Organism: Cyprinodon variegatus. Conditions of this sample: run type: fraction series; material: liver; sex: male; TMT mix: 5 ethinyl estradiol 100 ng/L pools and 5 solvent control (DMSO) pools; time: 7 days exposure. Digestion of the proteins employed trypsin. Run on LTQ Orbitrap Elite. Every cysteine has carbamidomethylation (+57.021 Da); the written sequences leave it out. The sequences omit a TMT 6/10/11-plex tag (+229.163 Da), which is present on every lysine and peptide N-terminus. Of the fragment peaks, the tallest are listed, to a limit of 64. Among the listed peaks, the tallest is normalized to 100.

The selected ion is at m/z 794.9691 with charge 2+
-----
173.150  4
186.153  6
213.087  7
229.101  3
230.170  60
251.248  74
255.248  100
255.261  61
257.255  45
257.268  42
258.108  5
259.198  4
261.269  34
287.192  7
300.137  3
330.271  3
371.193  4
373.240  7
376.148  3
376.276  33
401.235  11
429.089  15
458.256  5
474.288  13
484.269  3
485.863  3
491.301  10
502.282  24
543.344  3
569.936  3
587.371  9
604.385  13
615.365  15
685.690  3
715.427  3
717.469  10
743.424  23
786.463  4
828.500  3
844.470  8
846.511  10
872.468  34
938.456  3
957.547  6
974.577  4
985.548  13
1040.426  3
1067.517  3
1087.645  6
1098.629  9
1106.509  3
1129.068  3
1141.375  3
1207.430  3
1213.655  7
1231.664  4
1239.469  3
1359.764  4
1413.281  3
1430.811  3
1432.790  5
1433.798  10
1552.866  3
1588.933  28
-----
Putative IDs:
1. GNTLQEILDK (very strong, 99%)
Modified residues: only the fixed ones; Formula: C64[13C]8H123N15[15N]2O22; Monoisotopic mass: 1587.9238 Da; Protein: Vigilin (A0A3Q2GMX5); Organism: Cyprinodon variegatus
Peak labels: 376.276 (y1) | 491.301 (y2) | 604.385 (y3) | 717.469 (y4) | 846.511 (y5) | 974.577 (y6) | 1087.645 (y7) | 287.192 (b1) | 401.235 (b2) | 502.282 (b3) | 615.365 (b4) | 743.424 (b5) | 872.468 (b6) | 985.548 (b7) | 1098.629 (b8) | 1213.655 (b9) | 828.500 (y5-H2O) | 957.547 (y6-NH3) | 484.269 (b3-H2O) | 259.198 (a1) | 373.240 (a2) | 474.288 (a3) | 587.371 (a4) | 715.427 (a5) | 844.470 (a6) | 786.463 (precursor-NH3++) | 1588.933 (precursor) | 371.193 (internal LQE) | 230.170 (intact tag)